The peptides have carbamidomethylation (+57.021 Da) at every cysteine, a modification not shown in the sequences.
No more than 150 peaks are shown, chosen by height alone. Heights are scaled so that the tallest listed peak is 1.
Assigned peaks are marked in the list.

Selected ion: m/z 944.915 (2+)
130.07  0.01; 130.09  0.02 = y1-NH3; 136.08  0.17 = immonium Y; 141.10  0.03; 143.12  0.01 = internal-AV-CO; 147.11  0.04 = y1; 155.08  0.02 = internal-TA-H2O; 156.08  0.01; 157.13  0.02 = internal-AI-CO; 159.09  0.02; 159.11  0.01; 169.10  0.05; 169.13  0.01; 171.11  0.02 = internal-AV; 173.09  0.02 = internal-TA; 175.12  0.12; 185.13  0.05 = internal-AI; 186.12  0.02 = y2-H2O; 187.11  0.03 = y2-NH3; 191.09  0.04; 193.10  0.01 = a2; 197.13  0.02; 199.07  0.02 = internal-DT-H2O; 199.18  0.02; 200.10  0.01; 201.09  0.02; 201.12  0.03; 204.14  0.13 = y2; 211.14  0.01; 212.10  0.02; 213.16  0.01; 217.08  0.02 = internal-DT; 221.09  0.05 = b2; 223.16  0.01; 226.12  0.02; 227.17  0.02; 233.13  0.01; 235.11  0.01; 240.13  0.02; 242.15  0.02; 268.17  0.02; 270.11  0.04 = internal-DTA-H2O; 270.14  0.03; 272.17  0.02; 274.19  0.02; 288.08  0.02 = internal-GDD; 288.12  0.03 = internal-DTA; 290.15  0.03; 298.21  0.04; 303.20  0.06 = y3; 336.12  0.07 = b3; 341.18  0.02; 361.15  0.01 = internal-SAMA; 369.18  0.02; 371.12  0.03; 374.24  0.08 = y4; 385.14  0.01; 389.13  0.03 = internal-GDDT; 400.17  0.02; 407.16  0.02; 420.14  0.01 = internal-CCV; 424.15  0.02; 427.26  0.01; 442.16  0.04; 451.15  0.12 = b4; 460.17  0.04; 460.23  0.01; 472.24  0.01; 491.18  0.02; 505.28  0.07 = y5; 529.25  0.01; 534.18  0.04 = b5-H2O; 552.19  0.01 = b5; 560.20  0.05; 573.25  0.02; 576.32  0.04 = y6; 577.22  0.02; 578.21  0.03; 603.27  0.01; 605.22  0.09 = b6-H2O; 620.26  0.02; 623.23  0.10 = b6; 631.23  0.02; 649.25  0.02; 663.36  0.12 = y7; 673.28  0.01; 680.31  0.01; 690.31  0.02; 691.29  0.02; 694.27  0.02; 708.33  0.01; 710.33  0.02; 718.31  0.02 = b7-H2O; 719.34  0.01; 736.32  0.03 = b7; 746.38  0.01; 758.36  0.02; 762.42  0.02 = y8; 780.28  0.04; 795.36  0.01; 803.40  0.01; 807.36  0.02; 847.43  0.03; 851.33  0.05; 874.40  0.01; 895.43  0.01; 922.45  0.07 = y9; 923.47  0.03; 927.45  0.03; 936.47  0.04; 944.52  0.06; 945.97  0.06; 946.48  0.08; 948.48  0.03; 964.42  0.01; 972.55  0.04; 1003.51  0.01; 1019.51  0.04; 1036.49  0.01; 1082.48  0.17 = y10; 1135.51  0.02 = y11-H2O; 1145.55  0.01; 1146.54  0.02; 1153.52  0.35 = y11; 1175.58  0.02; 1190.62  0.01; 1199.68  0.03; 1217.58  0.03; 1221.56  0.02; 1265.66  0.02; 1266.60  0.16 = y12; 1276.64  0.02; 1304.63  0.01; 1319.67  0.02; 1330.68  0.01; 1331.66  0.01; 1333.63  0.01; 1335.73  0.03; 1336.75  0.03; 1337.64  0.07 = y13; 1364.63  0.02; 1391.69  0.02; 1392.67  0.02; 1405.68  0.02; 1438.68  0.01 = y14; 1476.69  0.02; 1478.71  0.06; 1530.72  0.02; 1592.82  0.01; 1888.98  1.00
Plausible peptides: {"YGDDTAIACCVSAMAVGK": 0.99}
PTMs: only the fixed ones; Chemical formula: C77H125N21O28S3; Monoisotopic mass: 1887.8165 Da; Share of listed intensity explained: 42%; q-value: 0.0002; Species: Streptomyces rimosus; Observed mass: 1887.815 Da; Stretches of unproven order: Y1-G2

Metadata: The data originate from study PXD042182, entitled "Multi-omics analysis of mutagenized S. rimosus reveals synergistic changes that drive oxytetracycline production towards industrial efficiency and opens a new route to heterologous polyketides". In terms of species, the sample is from Streptomyces rimosus subsp. rimosus. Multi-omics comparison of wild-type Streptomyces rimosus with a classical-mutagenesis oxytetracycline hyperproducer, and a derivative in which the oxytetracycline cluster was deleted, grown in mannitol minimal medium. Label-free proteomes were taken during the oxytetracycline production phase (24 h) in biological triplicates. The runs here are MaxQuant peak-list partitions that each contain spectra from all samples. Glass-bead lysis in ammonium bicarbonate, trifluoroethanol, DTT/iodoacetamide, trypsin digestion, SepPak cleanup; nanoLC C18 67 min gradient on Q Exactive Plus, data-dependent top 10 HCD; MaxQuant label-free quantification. Conditions of this sample: material: cells. Digestion enzyme: trypsin. Fragment peaks have been charge-reduced to 1+ wherever their charge could be determined.